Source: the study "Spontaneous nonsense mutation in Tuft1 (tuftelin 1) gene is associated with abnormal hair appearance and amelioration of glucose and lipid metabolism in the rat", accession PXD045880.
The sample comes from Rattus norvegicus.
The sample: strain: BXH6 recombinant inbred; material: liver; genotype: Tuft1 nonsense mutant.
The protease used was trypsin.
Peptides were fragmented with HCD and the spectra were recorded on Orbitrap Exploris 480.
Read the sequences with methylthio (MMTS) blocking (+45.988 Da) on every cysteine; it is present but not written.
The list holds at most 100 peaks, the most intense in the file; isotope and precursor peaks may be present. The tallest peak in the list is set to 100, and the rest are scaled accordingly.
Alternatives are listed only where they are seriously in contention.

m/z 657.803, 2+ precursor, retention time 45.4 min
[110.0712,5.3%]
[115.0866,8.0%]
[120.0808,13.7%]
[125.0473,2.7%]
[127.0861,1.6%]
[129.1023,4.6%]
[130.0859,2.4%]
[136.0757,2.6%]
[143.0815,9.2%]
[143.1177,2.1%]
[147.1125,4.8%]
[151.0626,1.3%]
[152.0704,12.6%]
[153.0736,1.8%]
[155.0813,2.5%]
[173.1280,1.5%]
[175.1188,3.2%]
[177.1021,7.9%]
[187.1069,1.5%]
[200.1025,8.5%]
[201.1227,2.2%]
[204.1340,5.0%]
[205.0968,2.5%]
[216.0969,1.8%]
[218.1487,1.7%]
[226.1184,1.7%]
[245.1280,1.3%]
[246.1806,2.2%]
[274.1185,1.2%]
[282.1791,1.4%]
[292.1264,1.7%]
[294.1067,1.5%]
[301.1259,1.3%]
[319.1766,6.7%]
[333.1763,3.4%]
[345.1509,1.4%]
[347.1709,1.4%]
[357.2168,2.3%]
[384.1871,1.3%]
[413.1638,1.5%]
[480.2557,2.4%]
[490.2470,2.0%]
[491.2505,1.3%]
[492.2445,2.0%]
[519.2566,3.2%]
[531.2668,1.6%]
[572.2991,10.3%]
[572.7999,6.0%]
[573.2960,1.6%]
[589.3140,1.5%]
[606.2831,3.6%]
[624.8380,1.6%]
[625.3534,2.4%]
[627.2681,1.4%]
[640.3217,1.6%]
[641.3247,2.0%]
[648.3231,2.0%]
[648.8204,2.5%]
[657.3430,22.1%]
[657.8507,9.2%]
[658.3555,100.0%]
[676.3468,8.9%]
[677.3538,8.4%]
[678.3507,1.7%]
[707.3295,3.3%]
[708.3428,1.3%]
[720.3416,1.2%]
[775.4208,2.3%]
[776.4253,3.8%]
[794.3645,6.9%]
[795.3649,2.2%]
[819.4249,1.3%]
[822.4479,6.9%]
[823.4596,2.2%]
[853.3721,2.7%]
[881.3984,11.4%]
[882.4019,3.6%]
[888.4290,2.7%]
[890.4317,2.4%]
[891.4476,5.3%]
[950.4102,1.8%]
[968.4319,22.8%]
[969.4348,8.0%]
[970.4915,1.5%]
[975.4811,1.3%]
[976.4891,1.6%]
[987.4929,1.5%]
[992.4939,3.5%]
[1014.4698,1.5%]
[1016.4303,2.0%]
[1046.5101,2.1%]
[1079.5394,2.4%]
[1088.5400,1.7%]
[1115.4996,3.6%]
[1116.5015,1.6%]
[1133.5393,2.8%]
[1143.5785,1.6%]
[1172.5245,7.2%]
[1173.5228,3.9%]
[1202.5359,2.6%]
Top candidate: AAGFSSSTSWEGK
Confidence: almost certain, 99%
Alternative assignments: none in contention
Mods: none | Chemical formula: C57H83N15O21 | Explained intensity: 32% | Backbone bonds with an ion: 11 of 12 | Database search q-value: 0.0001 | Measured neutral mass: 1313.591 Da
Peak labels: 115.0866 (a2), 120.0808 (Imm-F), 129.1023 (y1-H2O), 130.0859 (y1-NH3), 143.0815 (b2), 147.1125 (y1), 187.1069 (y2-NH3), 200.1025 (b3), 204.1340 (y2), 274.1185 (GFS-H2O internal), 292.1264 (GFS internal), 319.1766 (a4), 333.1763 (y3), 347.1709 (b4), 519.2566 (y4), 606.2831 (y5), 707.3295 (y6), 794.3645 (y7), 795.3649 (y7+i), 881.3984 (y8), 882.4019 (y8+i), 968.4319 (y9), 969.4348 (y9+i), 1115.4996 (y10), 1116.5015 (y10+i), 1172.5245 (y11), 1173.5228 (y11+i)